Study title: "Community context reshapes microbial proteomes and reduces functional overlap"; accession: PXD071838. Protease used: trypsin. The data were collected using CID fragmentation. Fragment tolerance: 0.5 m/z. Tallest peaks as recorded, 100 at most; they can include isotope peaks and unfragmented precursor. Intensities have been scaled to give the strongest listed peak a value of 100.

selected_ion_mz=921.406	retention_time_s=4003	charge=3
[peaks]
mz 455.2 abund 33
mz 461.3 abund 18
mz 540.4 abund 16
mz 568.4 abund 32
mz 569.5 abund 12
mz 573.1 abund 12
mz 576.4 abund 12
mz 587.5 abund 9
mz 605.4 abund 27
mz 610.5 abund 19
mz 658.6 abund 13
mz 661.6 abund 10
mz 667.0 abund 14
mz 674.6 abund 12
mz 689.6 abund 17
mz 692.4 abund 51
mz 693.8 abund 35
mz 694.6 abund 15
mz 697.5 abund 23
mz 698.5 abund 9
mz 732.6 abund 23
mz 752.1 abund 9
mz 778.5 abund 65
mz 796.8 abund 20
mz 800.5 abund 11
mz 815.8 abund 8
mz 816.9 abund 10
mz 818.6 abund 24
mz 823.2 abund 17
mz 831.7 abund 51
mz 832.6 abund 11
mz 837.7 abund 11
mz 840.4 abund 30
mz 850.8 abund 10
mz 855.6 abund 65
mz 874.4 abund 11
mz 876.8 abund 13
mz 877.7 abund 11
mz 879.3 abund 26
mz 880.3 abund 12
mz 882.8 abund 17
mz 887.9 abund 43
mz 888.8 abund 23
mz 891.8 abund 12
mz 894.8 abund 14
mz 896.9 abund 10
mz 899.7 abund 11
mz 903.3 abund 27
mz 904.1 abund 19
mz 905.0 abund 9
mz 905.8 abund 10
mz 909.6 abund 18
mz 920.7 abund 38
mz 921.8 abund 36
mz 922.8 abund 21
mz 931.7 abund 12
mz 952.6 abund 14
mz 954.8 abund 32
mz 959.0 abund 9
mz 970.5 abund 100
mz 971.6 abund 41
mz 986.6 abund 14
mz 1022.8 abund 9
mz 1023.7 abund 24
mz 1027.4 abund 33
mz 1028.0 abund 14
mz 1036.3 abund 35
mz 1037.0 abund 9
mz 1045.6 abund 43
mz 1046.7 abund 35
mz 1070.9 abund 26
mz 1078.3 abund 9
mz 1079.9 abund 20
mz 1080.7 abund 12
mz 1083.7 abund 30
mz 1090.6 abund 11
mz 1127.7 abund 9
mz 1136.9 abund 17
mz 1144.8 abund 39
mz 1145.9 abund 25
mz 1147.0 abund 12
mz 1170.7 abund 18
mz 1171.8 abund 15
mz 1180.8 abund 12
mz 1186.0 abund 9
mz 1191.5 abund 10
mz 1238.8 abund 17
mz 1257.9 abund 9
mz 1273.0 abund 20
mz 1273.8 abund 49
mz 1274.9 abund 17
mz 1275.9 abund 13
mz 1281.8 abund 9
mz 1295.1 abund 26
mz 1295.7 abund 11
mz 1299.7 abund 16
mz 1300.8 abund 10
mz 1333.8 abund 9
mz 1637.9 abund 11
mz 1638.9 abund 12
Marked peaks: y5 605.4; y6 +S 692.4; y7 +Y 855.6; y8 +D 970.5; y9 +I 1083.7; y10 +S 1170.7; y11 +E 1299.7; b9 1090.6; b10^2 +E 610.5; b11^2 +I 667.0; b12^2 +M 732.6; b14^2 +ES 840.4; b16^2 +ID 954.8; b17^2 +Y 1036.3; y20^2 or b20^2 1180.8; y8 isotope 971.6; y10 isotope 1171.8; y11 isotope 1300.8
Potential peptides:
  VM(ox)REDNTEVEIMESIDYSDSDLR - 55%
  VMREDNTEVEIM(ox)ESIDYSDSDLR - 45%
From protein: DNA-directed RNA polymerase subunit beta (rpoB, A0A1M5ZRY5); Protein positions: 1206-1228; Measured neutral mass: 2761.196 Da